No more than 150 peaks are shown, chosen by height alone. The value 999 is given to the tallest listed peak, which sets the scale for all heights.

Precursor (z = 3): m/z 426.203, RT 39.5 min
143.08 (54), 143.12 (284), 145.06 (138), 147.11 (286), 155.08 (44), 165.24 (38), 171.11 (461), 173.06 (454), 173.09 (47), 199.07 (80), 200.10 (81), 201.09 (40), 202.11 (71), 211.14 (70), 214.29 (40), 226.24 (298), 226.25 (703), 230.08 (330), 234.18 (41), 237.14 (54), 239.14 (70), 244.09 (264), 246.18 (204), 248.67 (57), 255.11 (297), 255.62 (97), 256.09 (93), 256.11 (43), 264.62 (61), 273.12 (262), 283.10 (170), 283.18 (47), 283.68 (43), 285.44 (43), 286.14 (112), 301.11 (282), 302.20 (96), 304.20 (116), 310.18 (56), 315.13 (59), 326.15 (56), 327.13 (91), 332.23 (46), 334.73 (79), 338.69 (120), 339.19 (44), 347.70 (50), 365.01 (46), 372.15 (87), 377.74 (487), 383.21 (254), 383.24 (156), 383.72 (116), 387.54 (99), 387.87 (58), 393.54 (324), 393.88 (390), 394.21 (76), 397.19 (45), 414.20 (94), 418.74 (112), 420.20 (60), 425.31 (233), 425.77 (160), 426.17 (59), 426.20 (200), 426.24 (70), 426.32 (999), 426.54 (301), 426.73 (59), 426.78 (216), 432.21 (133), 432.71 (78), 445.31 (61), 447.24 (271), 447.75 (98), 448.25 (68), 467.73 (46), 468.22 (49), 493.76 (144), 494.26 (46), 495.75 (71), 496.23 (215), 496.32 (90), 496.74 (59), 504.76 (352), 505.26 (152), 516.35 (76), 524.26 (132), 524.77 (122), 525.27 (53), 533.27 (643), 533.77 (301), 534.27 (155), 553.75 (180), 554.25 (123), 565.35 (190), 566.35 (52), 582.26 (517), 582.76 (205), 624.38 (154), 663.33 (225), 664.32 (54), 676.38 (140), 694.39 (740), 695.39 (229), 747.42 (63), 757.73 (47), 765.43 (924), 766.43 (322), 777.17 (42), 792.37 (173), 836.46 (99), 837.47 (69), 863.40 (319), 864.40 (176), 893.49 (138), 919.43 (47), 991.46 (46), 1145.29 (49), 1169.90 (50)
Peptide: LGDGAAES(ph)LHVK
Confidence: 0.99
Theoretical neutral mass: 1275.5860 Da
Intensity explained: 64%
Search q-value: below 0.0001
Order not fixed by the main ion series: none
Fragment ions:
y1: 147.11
y2: 246.18
y3: 383.24
y4: 496.32
y4^2: 248.67
y5: 663.33
y6: 792.37
y7: 863.40
y7^2: 432.21
y8^2: 467.73
y9: 991.46
y9^2: 496.23
y10^2: 553.75
y11^2: 582.26
b2: 171.11
b3: 286.14
b5: 414.20
y5-H3PO4: 565.35
y5-H3PO4^2: 283.18
y6-H3PO4: 694.39
y6-H3PO4^2: 347.70
y7-H3PO4: 765.43
y7-H3PO4^2: 383.21
y8-H3PO4: 836.46
y8-H3PO4^2: 418.74
y9-H3PO4: 893.49
y9-H3PO4^2: 447.24
y10-H3PO4^2: 504.76
y11-H3PO4^2: 533.27
a2: 143.12
precursor-H3PO4^3: 393.54
precursor-H2O^3: 420.20
precursor^3: 426.20
internal AA: 143.08
internal GD-CO: 145.06
internal GD: 173.06
internal AE-CO: 173.09
internal GAA: 200.10
internal AE: 201.09
internal GDG: 230.08
internal HV: 237.14
internal DGA: 244.09
internal GDGA: 301.11
internal DGAA: 315.13
y7-H3PO4^2 13C: 383.72
precursor-H3PO4^3 13C: 393.88
precursor-H3PO4^3 13C2: 394.21
precursor^3 13C: 426.54
y7^2 13C: 432.71
y9-H3PO4^2 13C: 447.75
y9-H3PO4^2 13C2: 448.25
y9^2 13C: 496.74
y10-H3PO4^2 13C: 505.26
y11-H3PO4^2 13C: 533.77
y11-H3PO4^2 13C2: 534.27
y10^2 13C: 554.25
y5-H3PO4 13C: 566.35
y11^2 13C: 582.76
y6-H3PO4 13C: 695.39
y7-H3PO4 13C: 766.43
y8-H3PO4 13C: 837.47
y7 13C: 864.40

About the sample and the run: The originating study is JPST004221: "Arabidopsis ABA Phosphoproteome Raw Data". The sample was sourced from Arabidopsis thaliana. Phosphopeptides enriched by HAMMOC (hydroxy acid-modified metal oxide chromatography); label-free quantification by data-dependent acquisition on a Q Exactive. Sample details: strain: Col-0; genotype: wild type; material: shoot; treatment: abscisic acid (ABA); dose: 50 µM; time: 90 min; extract: phosphopeptide enrichment (HAMMOC). Protein cleavage by trypsin. Peptides were fragmented with HCD and the spectra were recorded on Q Exactive.